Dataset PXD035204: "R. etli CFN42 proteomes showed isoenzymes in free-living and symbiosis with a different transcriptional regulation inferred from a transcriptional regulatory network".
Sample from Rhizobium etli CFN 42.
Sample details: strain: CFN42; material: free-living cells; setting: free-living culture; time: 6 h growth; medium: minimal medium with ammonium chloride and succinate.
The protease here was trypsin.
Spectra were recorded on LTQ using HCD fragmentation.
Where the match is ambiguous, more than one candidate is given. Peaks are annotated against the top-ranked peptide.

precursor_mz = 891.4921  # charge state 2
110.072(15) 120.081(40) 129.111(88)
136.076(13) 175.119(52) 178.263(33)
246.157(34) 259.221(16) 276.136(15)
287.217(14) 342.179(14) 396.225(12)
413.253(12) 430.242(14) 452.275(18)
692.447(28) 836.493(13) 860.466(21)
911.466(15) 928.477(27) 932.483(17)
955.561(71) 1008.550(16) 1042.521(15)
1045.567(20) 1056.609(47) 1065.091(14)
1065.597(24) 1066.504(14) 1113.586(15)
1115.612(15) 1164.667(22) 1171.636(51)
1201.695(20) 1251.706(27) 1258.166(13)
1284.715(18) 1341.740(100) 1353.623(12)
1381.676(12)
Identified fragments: 175.12: y1+, 342.18: b4+, 955.56: y9+, 1056.61: y10+, 1171.64: y11+, 1284.72: y12+, 1341.74: y13+
Possible identities:
  LGNGVGLDTPAASIEVLR (90%)
Modifications: none; Molecular formula: C77H132N22O26; Precursor mass error: +0.7 ppm; Explained intensity: 34%; Backbone bonds with an ion: 7 of 17; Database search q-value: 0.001; Source protein: Cobaltochelatase subunit CobN (cobN, Q2K7C0); Observed mass: 1780.970 Da; Order not shown by the fragments: L1-G4, P10-L17